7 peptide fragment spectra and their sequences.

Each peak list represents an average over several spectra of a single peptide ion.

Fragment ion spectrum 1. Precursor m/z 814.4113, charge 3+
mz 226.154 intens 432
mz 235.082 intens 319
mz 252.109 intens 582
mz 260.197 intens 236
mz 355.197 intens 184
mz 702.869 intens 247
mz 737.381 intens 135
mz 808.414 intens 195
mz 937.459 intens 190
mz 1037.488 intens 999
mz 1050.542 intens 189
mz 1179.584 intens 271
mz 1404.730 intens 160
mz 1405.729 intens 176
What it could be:
1. KLGYSGNTTDPKEIEAAYNELK 90%
Share of listed intensity explained: 79% | Protein's organism: Escherichia coli | Order not shown by the fragments: K1-D10, P11-K12, A17-E20, L21-K22
Peak labels:
mz 226.154 intens 432 (PK internal)
mz 235.082 intens 319 (n/a)
mz 252.109 intens 582 (n/a)
mz 260.197 intens 236 (y2+)
mz 355.197 intens 184 (PKE internal)
mz 702.869 intens 247 (y12++)
mz 737.381 intens 135 (y6+)
mz 808.414 intens 195 (y7+)
mz 937.459 intens 190 (y8+)
mz 1037.488 intens 999 (b10+)
mz 1050.542 intens 189 (y9+)
mz 1179.584 intens 271 (y10+)
mz 1404.730 intens 160 (y12+)
mz 1405.729 intens 176 (y12+ isotope)

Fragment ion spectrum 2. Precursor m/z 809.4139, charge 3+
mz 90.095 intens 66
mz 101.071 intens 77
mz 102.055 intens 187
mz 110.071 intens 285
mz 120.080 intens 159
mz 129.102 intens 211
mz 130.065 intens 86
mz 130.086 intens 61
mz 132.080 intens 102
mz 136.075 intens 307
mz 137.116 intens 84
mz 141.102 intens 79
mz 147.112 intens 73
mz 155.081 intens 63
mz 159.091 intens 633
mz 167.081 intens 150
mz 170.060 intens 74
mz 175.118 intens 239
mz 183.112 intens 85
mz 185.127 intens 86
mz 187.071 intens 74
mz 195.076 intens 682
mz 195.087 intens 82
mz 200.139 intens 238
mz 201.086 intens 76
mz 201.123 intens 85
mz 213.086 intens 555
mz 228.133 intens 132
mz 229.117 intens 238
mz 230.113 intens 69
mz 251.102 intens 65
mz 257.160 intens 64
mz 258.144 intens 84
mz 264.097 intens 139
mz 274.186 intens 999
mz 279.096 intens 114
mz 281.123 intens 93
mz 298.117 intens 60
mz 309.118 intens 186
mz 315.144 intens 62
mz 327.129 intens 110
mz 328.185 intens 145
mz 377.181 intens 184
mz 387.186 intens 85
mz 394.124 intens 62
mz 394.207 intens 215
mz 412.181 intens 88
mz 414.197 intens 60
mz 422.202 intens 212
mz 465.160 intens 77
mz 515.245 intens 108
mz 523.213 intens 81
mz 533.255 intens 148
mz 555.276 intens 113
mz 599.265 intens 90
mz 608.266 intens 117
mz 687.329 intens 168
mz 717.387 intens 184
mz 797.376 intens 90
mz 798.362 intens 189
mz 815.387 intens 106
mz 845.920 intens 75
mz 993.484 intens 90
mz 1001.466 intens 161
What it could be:
1. LDVLTGHTATNTRVDDGGTLDVR 90%
Share of listed intensity explained: 27% | Protein's organism: Escherichia coli | Order not shown by the fragments: L1-D2, T5-H7, T8-D16, G17-D21
Peak labels:
mz 90.095 intens 66 (n/a)
mz 101.071 intens 77 (n/a)
mz 102.055 intens 187 (n/a)
mz 110.071 intens 285 (imm. H)
mz 120.080 intens 159 (n/a)
mz 129.102 intens 211 (n/a)
mz 130.065 intens 86 (n/a)
mz 130.086 intens 61 (n/a)
mz 132.080 intens 102 (n/a)
mz 136.075 intens 307 (n/a)
mz 137.116 intens 84 (n/a)
mz 141.102 intens 79 (n/a)
mz 147.112 intens 73 (n/a)
mz 155.081 intens 63 (n/a)
mz 159.091 intens 633 (n/a)
mz 167.081 intens 150 (n/a)
mz 170.060 intens 74 (n/a)
mz 175.118 intens 239 (y1+)
mz 183.112 intens 85 (n/a)
mz 185.127 intens 86 (n/a)
mz 187.071 intens 74 (n/a)
mz 195.076 intens 682 (n/a)
mz 195.087 intens 82 (n/a)
mz 200.139 intens 238 (n/a)
mz 201.086 intens 76 (n/a)
mz 201.123 intens 85 (a2+)
mz 213.086 intens 555 (n/a)
mz 228.133 intens 132 (n/a)
mz 229.117 intens 238 (b2+)
mz 230.113 intens 69 (n/a)
mz 251.102 intens 65 (n/a)
mz 257.160 intens 64 (y2-NH3+)
mz 258.144 intens 84 (n/a)
mz 264.097 intens 139 (n/a)
mz 274.186 intens 999 (y2+)
mz 279.096 intens 114 (n/a)
mz 281.123 intens 93 (n/a)
mz 298.117 intens 60 (n/a)
mz 309.118 intens 186 (n/a)
mz 315.144 intens 62 (n/a)
mz 327.129 intens 110 (n/a)
mz 328.185 intens 145 (b3+)
mz 377.181 intens 184 (n/a)
mz 387.186 intens 85 (GTLD internal)
mz 394.124 intens 62 (n/a)
mz 394.207 intens 215 (n/a)
mz 412.181 intens 88 (n/a)
mz 414.197 intens 60 (n/a)
mz 422.202 intens 212 (n/a)
mz 465.160 intens 77 (n/a)
mz 515.245 intens 108 (y10-NH3++)
mz 523.213 intens 81 (n/a)
mz 533.255 intens 148 (n/a)
mz 555.276 intens 113 (n/a)
mz 599.265 intens 90 (n/a)
mz 608.266 intens 117 (n/a)
mz 687.329 intens 168 (n/a)
mz 717.387 intens 184 (y7+)
mz 797.376 intens 90 (n/a)
mz 798.362 intens 189 (n/a)
mz 815.387 intens 106 (y8-NH3+)
mz 845.920 intens 75 (y16++)
mz 993.484 intens 90 (y19++)
mz 1001.466 intens 161 (n/a)

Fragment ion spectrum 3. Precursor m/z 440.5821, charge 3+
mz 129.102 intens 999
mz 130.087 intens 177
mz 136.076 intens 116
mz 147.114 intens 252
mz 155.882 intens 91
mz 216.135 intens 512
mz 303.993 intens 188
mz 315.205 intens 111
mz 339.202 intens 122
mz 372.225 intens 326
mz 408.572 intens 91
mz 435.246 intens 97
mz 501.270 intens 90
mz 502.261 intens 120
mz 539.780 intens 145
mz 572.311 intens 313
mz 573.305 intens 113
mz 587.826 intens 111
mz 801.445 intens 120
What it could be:
1. KLNYTKAEGPAK 99%
Share of listed intensity explained: 76% | Protein's organism: Escherichia coli | Order not shown by the fragments: K1-L2, N3-Y4, T5-K6, P10-A11
Peak labels:
mz 129.102 intens 999 (y1-H2O+)
mz 130.087 intens 177 (y1-NH3+)
mz 136.076 intens 116 (imm. Y)
mz 147.114 intens 252 (y1+)
mz 155.882 intens 91 (n/a)
mz 216.135 intens 512 (n/a)
mz 303.993 intens 188 (n/a)
mz 315.205 intens 111 (y3+)
mz 339.202 intens 122 (b3-NH3+)
mz 372.225 intens 326 (y4+)
mz 408.572 intens 91 (n/a)
mz 435.246 intens 97 (n/a)
mz 501.270 intens 90 (y5+)
mz 502.261 intens 120 (b4-NH3+)
mz 539.780 intens 145 (y10++)
mz 572.311 intens 313 (y6+)
mz 573.305 intens 113 (y6+ isotope)
mz 587.826 intens 111 (y11-NH3++)
mz 801.445 intens 120 (y8+)

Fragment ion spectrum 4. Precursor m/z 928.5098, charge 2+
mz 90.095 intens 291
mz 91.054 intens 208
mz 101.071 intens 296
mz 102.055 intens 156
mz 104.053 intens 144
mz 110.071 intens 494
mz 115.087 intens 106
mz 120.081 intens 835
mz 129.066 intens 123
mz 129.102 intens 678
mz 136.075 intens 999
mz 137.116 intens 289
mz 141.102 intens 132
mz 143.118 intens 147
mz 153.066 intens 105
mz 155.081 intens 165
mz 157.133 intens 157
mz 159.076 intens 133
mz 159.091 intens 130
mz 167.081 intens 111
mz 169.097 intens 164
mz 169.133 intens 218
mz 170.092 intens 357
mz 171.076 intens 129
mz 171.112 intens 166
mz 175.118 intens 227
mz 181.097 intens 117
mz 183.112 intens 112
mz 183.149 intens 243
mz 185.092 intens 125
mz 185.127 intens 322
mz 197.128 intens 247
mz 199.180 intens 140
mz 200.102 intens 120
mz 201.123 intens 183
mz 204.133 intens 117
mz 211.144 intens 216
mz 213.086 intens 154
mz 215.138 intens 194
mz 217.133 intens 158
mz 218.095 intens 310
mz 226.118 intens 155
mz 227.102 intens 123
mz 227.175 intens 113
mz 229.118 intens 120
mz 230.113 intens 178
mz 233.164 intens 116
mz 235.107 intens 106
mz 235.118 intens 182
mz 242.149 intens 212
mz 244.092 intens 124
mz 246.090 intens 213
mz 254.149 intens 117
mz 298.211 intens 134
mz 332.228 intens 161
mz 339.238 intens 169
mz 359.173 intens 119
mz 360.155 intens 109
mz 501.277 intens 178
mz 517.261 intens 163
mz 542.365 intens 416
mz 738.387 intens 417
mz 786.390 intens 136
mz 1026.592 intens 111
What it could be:
1. LASTETQVGNELAPLKGK 90%
Share of listed intensity explained: 19% | Protein's organism: Escherichia coli | Order not shown by the fragments: L1-A2, S3-V8, G9-A13, P14-L15, G17-K18
Peak labels:
mz 90.095 intens 291 (n/a)
mz 91.054 intens 208 (n/a)
mz 101.071 intens 296 (imm. Q)
mz 102.055 intens 156 (imm. E)
mz 104.053 intens 144 (n/a)
mz 110.071 intens 494 (n/a)
mz 115.087 intens 106 (n/a)
mz 120.081 intens 835 (n/a)
mz 129.066 intens 123 (n/a)
mz 129.102 intens 678 (y1-H2O+)
mz 136.075 intens 999 (n/a)
mz 137.116 intens 289 (n/a)
mz 141.102 intens 132 (n/a)
mz 143.118 intens 147 (n/a)
mz 153.066 intens 105 (n/a)
mz 155.081 intens 165 (n/a)
mz 157.133 intens 157 (a2+)
mz 159.076 intens 133 (n/a)
mz 159.091 intens 130 (n/a)
mz 167.081 intens 111 (n/a)
mz 169.097 intens 164 (n/a)
mz 169.133 intens 218 (n/a)
mz 170.092 intens 357 (n/a)
mz 171.076 intens 129 (n/a)
mz 171.112 intens 166 (n/a)
mz 175.118 intens 227 (n/a)
mz 181.097 intens 117 (n/a)
mz 183.112 intens 112 (n/a)
mz 183.149 intens 243 (n/a)
mz 185.092 intens 125 (n/a)
mz 185.127 intens 322 (b2+)
mz 197.128 intens 247 (n/a)
mz 199.180 intens 140 (n/a)
mz 200.102 intens 120 (n/a)
mz 201.123 intens 183 (n/a)
mz 204.133 intens 117 (y2+)
mz 211.144 intens 216 (n/a)
mz 213.086 intens 154 (n/a)
mz 215.138 intens 194 (n/a)
mz 217.133 intens 158 (n/a)
mz 218.095 intens 310 (n/a)
mz 226.118 intens 155 (n/a)
mz 227.102 intens 123 (n/a)
mz 227.175 intens 113 (n/a)
mz 229.118 intens 120 (n/a)
mz 230.113 intens 178 (n/a)
mz 233.164 intens 116 (n/a)
mz 235.107 intens 106 (n/a)
mz 235.118 intens 182 (n/a)
mz 242.149 intens 212 (n/a)
mz 244.092 intens 124 (n/a)
mz 246.090 intens 213 (n/a)
mz 254.149 intens 117 (b3-H2O+)
mz 298.211 intens 134 (n/a)
mz 332.228 intens 161 (y3+)
mz 339.238 intens 169 (n/a)
mz 359.173 intens 119 (n/a)
mz 360.155 intens 109 (n/a)
mz 501.277 intens 178 (n/a)
mz 517.261 intens 163 (n/a)
mz 542.365 intens 416 (y5+)
mz 738.387 intens 417 (n/a)
mz 786.390 intens 136 (n/a)
mz 1026.592 intens 111 (y10+)

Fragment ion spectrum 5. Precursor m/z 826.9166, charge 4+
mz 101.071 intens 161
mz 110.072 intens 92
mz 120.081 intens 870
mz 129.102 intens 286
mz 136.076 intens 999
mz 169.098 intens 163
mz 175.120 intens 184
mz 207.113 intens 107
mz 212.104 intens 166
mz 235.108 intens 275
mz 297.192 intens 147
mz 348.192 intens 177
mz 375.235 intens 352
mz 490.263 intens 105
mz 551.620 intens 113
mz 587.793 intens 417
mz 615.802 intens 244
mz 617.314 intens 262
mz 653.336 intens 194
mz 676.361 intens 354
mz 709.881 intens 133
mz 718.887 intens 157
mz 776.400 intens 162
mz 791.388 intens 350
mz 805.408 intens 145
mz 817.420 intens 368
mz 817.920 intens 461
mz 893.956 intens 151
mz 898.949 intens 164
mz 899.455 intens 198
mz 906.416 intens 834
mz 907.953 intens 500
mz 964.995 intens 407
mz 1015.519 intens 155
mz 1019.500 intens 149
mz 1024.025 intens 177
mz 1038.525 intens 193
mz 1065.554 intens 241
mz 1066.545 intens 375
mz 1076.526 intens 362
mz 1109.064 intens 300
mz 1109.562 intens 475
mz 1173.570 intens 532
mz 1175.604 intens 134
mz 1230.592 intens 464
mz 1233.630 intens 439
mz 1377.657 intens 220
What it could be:
1. KGQKVHVSISNEGADTYLFGPGIDDSVDLSR 90%
Share of listed intensity explained: 63% | Protein's organism: Escherichia coli | Order not shown by the fragments: K1-Y17, S26-V27, L29-S30
Peak labels:
mz 101.071 intens 161 (imm. Q)
mz 110.072 intens 92 (imm. H)
mz 120.081 intens 870 (imm. F)
mz 129.102 intens 286 (n/a)
mz 136.076 intens 999 (imm. Y)
mz 169.098 intens 163 (b2-NH3+)
mz 175.120 intens 184 (y1+)
mz 207.113 intens 107 (n/a)
mz 212.104 intens 166 (GPG internal)
mz 235.108 intens 275 (n/a)
mz 297.192 intens 147 (n/a)
mz 348.192 intens 177 (n/a)
mz 375.235 intens 352 (y3+)
mz 490.263 intens 105 (y4+)
mz 551.620 intens 113 (n/a)
mz 587.793 intens 417 (n/a)
mz 615.802 intens 244 (y12++)
mz 617.314 intens 262 (n/a)
mz 653.336 intens 194 (n/a)
mz 676.361 intens 354 (y6+)
mz 709.881 intens 133 (b14-NH3++)
mz 718.887 intens 157 (n/a)
mz 776.400 intens 162 (n/a)
mz 791.388 intens 350 (y7+)
mz 805.408 intens 145 (n/a)
mz 817.420 intens 368 (b16-H2O++)
mz 817.920 intens 461 (b16-NH3++)
mz 893.956 intens 151 (n/a)
mz 898.949 intens 164 (b17-H2O++)
mz 899.455 intens 198 (b17-NH3++)
mz 906.416 intens 834 (y8+)
mz 907.953 intens 500 (b17++)
mz 964.995 intens 407 (n/a)
mz 1015.519 intens 155 (n/a)
mz 1019.500 intens 149 (y9+)
mz 1024.025 intens 177 (n/a)
mz 1038.525 intens 193 (n/a)
mz 1065.554 intens 241 (n/a)
mz 1066.545 intens 375 (b20++)
mz 1076.526 intens 362 (y10+)
mz 1109.064 intens 300 (n/a)
mz 1109.562 intens 475 (n/a)
mz 1173.570 intens 532 (y11+)
mz 1175.604 intens 134 (n/a)
mz 1230.592 intens 464 (y12+)
mz 1233.630 intens 439 (n/a)
mz 1377.657 intens 220 (y13+)

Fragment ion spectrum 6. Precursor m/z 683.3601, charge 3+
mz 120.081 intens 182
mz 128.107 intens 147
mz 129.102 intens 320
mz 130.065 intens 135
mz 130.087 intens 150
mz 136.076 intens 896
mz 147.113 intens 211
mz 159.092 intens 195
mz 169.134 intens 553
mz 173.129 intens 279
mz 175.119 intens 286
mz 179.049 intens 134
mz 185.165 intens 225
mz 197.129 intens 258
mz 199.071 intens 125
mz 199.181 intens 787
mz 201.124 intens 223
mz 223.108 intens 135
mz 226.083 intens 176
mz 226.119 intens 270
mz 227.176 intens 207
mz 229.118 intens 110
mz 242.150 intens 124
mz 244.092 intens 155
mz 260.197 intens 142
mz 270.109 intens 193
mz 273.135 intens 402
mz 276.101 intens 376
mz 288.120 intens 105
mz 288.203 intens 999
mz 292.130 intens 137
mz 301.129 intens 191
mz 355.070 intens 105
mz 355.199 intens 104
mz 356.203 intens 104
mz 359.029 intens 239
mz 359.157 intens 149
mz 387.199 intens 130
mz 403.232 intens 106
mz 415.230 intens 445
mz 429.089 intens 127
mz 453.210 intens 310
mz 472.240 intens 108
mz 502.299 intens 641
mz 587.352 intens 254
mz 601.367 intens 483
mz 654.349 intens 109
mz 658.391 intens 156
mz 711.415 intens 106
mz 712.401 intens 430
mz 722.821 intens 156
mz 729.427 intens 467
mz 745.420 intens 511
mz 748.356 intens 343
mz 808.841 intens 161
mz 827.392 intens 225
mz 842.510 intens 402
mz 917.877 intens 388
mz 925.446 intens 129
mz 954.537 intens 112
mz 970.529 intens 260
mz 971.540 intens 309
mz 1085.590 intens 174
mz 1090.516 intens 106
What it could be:
1. LIDTAASYQNEIQVGNALK 99%
Share of listed intensity explained: 35% | Order not shown by the fragments: D3-Q9, N10-E11, G15-A17
Peak labels:
mz 120.081 intens 182 (n/a)
mz 128.107 intens 147 (n/a)
mz 129.102 intens 320 (y1-H2O+)
mz 130.065 intens 135 (n/a)
mz 130.087 intens 150 (y1-NH3+)
mz 136.076 intens 896 (imm. Y)
mz 147.113 intens 211 (y1+)
mz 159.092 intens 195 (n/a)
mz 169.134 intens 553 (n/a)
mz 173.129 intens 279 (n/a)
mz 175.119 intens 286 (n/a)
mz 179.049 intens 134 (n/a)
mz 185.165 intens 225 (n/a)
mz 197.129 intens 258 (n/a)
mz 199.071 intens 125 (n/a)
mz 199.181 intens 787 (a2+)
mz 201.124 intens 223 (n/a)
mz 223.108 intens 135 (n/a)
mz 226.083 intens 176 (n/a)
mz 226.119 intens 270 (n/a)
mz 227.176 intens 207 (b2+)
mz 229.118 intens 110 (n/a)
mz 242.150 intens 124 (n/a)
mz 244.092 intens 155 (n/a)
mz 260.197 intens 142 (y2+)
mz 270.109 intens 193 (DTA-H2O internal)
mz 273.135 intens 402 (n/a)
mz 276.101 intens 376 (n/a)
mz 288.120 intens 105 (DTA internal)
mz 288.203 intens 999 (n/a)
mz 292.130 intens 137 (n/a)
mz 301.129 intens 191 (n/a)
mz 355.070 intens 105 (n/a)
mz 355.199 intens 104 (n/a)
mz 356.203 intens 104 (n/a)
mz 359.029 intens 239 (n/a)
mz 359.157 intens 149 (DTAA internal)
mz 387.199 intens 130 (n/a)
mz 403.232 intens 106 (n/a)
mz 415.230 intens 445 (n/a)
mz 429.089 intens 127 (n/a)
mz 453.210 intens 310 (n/a)
mz 472.240 intens 108 (n/a)
mz 502.299 intens 641 (y5+)
mz 587.352 intens 254 (n/a)
mz 601.367 intens 483 (y6+)
mz 654.349 intens 109 (b7-H2O+)
mz 658.391 intens 156 (n/a)
mz 711.415 intens 106 (n/a)
mz 712.401 intens 430 (y7-NH3+)
mz 722.821 intens 156 (n/a)
mz 729.427 intens 467 (y7+)
mz 745.420 intens 511 (n/a)
mz 748.356 intens 343 (n/a)
mz 808.841 intens 161 (n/a)
mz 827.392 intens 225 (n/a)
mz 842.510 intens 402 (y8+)
mz 917.877 intens 388 (n/a)
mz 925.446 intens 129 (n/a)
mz 954.537 intens 112 (n/a)
mz 970.529 intens 260 (n/a)
mz 971.540 intens 309 (n/a)
mz 1085.590 intens 174 (y10+)
mz 1090.516 intens 106 (n/a)

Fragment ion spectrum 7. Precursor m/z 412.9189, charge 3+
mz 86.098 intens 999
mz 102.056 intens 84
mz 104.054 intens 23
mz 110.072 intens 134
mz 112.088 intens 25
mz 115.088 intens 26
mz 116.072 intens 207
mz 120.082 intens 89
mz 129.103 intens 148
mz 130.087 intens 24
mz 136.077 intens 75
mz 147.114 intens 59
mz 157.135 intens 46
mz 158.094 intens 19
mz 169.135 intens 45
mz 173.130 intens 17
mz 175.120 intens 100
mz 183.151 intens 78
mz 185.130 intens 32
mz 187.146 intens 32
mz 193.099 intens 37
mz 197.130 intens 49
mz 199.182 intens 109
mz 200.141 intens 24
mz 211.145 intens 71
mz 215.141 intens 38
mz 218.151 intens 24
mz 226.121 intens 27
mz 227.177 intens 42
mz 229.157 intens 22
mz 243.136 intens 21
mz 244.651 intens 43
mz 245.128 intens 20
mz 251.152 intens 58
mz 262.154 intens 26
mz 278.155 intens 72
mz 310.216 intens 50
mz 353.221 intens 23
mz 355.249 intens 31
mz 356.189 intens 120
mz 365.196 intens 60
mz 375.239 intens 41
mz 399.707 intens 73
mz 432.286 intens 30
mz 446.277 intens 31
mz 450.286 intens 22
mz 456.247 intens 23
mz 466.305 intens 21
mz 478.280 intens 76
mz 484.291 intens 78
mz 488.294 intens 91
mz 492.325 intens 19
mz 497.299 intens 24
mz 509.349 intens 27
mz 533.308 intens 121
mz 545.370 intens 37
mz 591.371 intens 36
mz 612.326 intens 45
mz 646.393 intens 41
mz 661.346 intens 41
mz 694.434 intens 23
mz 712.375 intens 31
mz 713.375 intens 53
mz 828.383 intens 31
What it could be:
1. LHNIIISAISR 99%
Share of listed intensity explained: 48% | Order not shown by the fragments: L1-H2
Peak labels:
mz 86.098 intens 999 (imm. L/I)
mz 102.056 intens 84 (n/a)
mz 104.054 intens 23 (n/a)
mz 110.072 intens 134 (imm. H)
mz 112.088 intens 25 (imm. R-NH3)
mz 115.088 intens 26 (n/a)
mz 116.072 intens 207 (n/a)
mz 120.082 intens 89 (n/a)
mz 129.103 intens 148 (n/a)
mz 130.087 intens 24 (n/a)
mz 136.077 intens 75 (n/a)
mz 147.114 intens 59 (n/a)
mz 157.135 intens 46 (AI-CO internal)
mz 158.094 intens 19 (y1-NH3+)
mz 169.135 intens 45 (n/a)
mz 173.130 intens 17 (n/a)
mz 175.120 intens 100 (y1+)
mz 183.151 intens 78 (n/a)
mz 185.130 intens 32 (AI internal)
mz 187.146 intens 32 (n/a)
mz 193.099 intens 37 (n/a)
mz 197.130 intens 49 (n/a)
mz 199.182 intens 109 (II-CO internal)
mz 200.141 intens 24 (n/a)
mz 211.145 intens 71 (n/a)
mz 215.141 intens 38 (n/a)
mz 218.151 intens 24 (n/a)
mz 226.121 intens 27 (n/a)
mz 227.177 intens 42 (II internal)
mz 229.157 intens 22 (n/a)
mz 243.136 intens 21 (n/a)
mz 244.651 intens 43 (n/a)
mz 245.128 intens 20 (y2-NH3+)
mz 251.152 intens 58 (b2+)
mz 262.154 intens 26 (y2+)
mz 278.155 intens 72 (n/a)
mz 310.216 intens 50 (n/a)
mz 353.221 intens 23 (n/a)
mz 355.249 intens 31 (n/a)
mz 356.189 intens 120 (n/a)
mz 365.196 intens 60 (b3+)
mz 375.239 intens 41 (y3+)
mz 399.707 intens 73 (n/a)
mz 432.286 intens 30 (n/a)
mz 446.277 intens 31 (y4+)
mz 450.286 intens 22 (a4+)
mz 456.247 intens 23 (n/a)
mz 466.305 intens 21 (n/a)
mz 478.280 intens 76 (b4+)
mz 484.291 intens 78 (n/a)
mz 488.294 intens 91 (n/a)
mz 492.325 intens 19 (n/a)
mz 497.299 intens 24 (n/a)
mz 509.349 intens 27 (n/a)
mz 533.308 intens 121 (y5+)
mz 545.370 intens 37 (n/a)
mz 591.371 intens 36 (b5+)
mz 612.326 intens 45 (n/a)
mz 646.393 intens 41 (y6+)
mz 661.346 intens 41 (n/a)
mz 694.434 intens 23 (n/a)
mz 712.375 intens 31 (n/a)
mz 713.375 intens 53 (n/a)
mz 828.383 intens 31 (n/a)

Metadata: The sample originates from Escherichia coli. MS/MS fragmentation: HCD.